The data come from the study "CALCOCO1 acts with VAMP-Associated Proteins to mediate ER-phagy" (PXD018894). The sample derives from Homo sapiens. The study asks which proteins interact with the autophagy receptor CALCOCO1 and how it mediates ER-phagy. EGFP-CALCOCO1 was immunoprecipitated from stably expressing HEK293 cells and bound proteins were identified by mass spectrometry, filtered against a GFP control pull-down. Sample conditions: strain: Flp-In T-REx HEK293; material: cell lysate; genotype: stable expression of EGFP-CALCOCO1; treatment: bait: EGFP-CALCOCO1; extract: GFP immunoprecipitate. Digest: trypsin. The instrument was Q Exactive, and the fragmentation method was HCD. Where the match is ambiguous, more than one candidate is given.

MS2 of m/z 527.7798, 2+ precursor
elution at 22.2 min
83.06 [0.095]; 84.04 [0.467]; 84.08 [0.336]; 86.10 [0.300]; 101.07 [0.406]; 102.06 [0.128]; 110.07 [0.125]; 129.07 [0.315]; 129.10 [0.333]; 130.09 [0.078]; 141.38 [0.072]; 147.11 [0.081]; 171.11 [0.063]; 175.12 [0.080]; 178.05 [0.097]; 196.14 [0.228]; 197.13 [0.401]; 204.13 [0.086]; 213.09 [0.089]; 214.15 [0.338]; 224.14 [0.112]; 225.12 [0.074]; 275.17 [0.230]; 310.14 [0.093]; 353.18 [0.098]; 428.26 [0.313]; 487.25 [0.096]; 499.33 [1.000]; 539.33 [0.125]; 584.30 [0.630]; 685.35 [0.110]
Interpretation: QIQTPPDAGK
Confidence: 99%
Modifications: none
Calculated mass: 1053.5455 Da
Matched intensity: 55%
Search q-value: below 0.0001
Observed mass: 1053.545 Da
Labelled peaks: 147.11: y1; 204.13: y2; 275.17: y3; 487.25: y5; 584.30: y6; 685.35: y7; 129.10: y1-H2O; 130.09: y1-NH3; 224.14: b2-H2O; 225.12: b2-NH3; 353.18: b3-NH3; 101.07: a1; 214.15: a2; 310.14: internal PPD; 84.04: immonium Q-NH3; 84.08: immonium K-NH3; 86.10: immonium L/I